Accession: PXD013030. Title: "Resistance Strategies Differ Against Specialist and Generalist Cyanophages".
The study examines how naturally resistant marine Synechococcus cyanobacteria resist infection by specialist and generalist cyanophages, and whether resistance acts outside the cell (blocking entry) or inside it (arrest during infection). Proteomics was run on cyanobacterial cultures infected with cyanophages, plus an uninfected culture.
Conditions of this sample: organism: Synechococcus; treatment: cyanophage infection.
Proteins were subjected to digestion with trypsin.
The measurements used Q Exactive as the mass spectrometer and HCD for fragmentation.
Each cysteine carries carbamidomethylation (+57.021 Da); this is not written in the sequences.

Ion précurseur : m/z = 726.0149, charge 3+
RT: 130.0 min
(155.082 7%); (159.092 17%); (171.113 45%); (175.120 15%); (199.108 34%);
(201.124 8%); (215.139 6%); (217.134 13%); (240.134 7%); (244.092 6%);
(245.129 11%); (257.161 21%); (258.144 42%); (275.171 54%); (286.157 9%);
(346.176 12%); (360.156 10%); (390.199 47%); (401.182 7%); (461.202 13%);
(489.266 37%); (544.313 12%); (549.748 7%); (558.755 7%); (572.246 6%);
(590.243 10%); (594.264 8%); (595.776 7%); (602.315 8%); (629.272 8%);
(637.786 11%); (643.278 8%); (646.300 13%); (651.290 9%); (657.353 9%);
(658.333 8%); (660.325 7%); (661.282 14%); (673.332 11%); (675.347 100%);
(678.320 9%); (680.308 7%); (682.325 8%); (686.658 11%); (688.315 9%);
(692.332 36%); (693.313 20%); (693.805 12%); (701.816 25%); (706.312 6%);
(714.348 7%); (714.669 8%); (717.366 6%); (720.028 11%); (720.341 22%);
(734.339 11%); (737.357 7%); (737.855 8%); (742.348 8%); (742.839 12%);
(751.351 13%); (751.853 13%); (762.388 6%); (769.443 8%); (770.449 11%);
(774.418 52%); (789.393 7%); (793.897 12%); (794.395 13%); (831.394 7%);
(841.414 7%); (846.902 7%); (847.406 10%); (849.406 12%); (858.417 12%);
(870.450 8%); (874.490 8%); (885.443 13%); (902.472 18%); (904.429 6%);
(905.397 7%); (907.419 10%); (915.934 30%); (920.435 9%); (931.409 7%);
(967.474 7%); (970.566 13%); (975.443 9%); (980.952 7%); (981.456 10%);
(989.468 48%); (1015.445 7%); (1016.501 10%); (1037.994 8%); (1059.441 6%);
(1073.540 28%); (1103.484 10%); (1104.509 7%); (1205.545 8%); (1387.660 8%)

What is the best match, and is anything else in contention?
1) TPFDEAKDAQGNQVWVDQK: 99%

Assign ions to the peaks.
- 159.092: imm W
- 171.113: a2
- 199.108: b2
- 217.134: int PF-28
- 244.092: int DQ
- 245.129: int PF
- 257.161: y2-18
- 258.144: y2-17
- 275.171: y2
- 286.157: int VW
- 346.176: b3
- 360.156: int PFD
- 390.199: y3
- 401.182: int WVD
- 461.202: b4
- 489.266: y4
- 590.243: b5
- 629.272: b12-17^2
- 637.786: b12^2
- 643.278: b6-18
- 661.282: b6
- 675.347: y5
- 692.332: y18^3
- 701.816: b13^2
- 720.341: p-17^3
- 742.348: b14-18^2
- 742.839: b14-17^2
- 751.351: b14^2
- 751.853: b14^2+i
- 774.418: y6
- 793.897: y14^2
- 794.395: y14^2+i
- 858.417: y15^2
- 885.443: y7-17
- 902.472: y7
- 907.419: y16-17^2
- 915.934: y16^2
- 975.443: b9
- 980.952: y17-17^2
- 981.456: y17-17^2+i
- 989.468: y17^2
- 1037.994: y18^2
- 1073.540: y9
- 1387.660: y12